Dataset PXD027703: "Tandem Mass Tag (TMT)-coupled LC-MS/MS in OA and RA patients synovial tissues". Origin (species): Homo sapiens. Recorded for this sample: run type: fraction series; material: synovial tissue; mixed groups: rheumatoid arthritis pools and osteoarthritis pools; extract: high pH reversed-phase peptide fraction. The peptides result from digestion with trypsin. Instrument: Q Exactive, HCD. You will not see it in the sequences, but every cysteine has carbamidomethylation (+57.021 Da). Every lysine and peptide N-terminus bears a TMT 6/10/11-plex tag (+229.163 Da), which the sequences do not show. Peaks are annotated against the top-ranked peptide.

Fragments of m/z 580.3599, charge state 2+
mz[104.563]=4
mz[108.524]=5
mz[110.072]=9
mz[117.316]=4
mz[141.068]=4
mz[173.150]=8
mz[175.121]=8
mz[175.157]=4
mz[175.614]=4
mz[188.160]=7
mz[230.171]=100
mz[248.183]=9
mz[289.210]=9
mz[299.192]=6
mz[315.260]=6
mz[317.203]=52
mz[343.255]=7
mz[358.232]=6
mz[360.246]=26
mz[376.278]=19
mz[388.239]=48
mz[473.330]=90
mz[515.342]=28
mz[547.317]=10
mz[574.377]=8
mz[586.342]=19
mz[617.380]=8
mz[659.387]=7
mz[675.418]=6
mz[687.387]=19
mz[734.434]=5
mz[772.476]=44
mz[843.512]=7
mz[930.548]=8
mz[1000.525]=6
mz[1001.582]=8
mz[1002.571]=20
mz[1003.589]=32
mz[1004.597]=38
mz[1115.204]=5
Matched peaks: [(376.278, "y1 +K"), (473.330, "y2 +P"), (574.377, "y3 +T"), (675.418, "y4 +T"), (772.476, "y5 +P"), (843.512, "y6 +A"), (317.203, "b1 +S"), (388.239, "b2 +A"), (586.342, "b4 +PT"), (687.387, "b5 +T"), (289.210, "a1"), (360.246, "a2"), (230.171, "whole tag")]
Best hit: SAPTTPK - very high
Mods: only the fixed ones
Formula: C46[13C]8H92N10[15N]2O15
Monoisotopic mass: 1158.7014 Da
Precursor mass error: +3.3 ppm
Matched intensity: 63%
Cleavages seen: 6 of 6
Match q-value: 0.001
Protein: Proteoglycan 4 (PRG4, Q92954)
Taxon: Homo sapiens
Order taken from the database: none